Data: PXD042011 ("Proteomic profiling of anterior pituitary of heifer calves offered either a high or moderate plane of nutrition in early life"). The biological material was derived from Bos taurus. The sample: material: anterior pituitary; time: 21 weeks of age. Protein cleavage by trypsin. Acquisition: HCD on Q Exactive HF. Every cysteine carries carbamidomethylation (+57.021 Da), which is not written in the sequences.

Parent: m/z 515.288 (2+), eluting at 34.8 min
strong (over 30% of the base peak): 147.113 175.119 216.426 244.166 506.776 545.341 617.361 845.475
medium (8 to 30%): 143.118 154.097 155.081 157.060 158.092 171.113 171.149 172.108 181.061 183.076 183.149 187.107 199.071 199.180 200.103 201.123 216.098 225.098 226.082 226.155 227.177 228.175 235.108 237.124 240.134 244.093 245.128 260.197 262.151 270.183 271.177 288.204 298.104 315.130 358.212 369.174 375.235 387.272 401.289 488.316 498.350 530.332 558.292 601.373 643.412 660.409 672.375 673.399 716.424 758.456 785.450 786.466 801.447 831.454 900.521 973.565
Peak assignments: 158.09 is y1-NH3+; 175.12 is y1+; 216.10 is a2+; 226.08 is b2-H2O+; 244.09 is b2+; 270.18 is int(GLV); 358.21 is y3-NH3+; 375.24 is y3+; 488.32 is y4+; 506.78 is precursor-NH3++; 545.34 is y5+; 673.40 is y6+; 900.52 is y8+
First choice: ENLQGLVTR
Confidence: 0.99
Matched intensity: 28% | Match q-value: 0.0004
Probably co-isolated: NEAQQKSDLELLR/3 at m/z 515.27, with 288.20 is y2+; 315.13 is b3+; 401.29 is y3+; 530.33 is y4+; 643.41 is y5+; 845.48 is y7+; 973.57 is y8+